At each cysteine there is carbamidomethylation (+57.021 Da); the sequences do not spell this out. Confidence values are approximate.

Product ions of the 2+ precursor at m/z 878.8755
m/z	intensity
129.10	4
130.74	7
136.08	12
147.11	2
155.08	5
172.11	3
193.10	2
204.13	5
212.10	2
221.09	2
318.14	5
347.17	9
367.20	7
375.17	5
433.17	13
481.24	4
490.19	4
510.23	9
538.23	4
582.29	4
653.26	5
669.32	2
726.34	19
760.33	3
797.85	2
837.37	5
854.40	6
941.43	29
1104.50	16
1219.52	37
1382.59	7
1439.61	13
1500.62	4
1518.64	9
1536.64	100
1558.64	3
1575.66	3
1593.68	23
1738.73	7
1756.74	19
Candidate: YGPGYDYSQGSTNYGK, probability 99%
Formula: C78H105N19O28; Calculated mass: 1755.7376 Da; Bond coverage: 15 of 15; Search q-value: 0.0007; Species: Homo sapiens; Precursor neutral mass: 1755.736 Da; Order not fixed by the main ion series: none
Fragment assignments:
y1: 147.11
y2: 204.13
y3: 367.20
y4: 481.24
y5: 582.29
y6: 669.32
y7: 726.34
y8: 854.40
y9: 941.43
y10: 1104.50
y11: 1219.52
y12: 1382.59
y13: 1439.61
y15: 1593.68
b2: 221.09
b3: 318.14
b4: 375.17
b5: 538.23
b6: 653.26
y1-H2O: 129.10
y8-NH3: 837.37
y14-H2O: 1518.64
y14-NH3^2: 760.33
a2: 193.10
a4: 347.17
a5: 510.23
precursor: 1756.74
int(GP): 155.08
int(GPG): 212.10
int(PGYD): 433.17
immonium Y: 136.08

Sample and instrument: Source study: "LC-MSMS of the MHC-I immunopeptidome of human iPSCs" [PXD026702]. The analysed material came from Homo sapiens. The study profiles MHC class I-presented peptides of human induced pluripotent stem cells to find pluripotency-associated peptides that could serve as shared tumor-specific antigens. Three iPSC lines were analysed either untreated or after interferon gamma treatment to raise MHC-I levels, each in two technical injections. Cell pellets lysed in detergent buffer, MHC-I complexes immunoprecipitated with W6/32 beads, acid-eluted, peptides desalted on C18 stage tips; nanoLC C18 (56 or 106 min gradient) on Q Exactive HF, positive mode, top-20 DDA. Digestion protocol: none (no protease). Instrument | Q Exactive HF.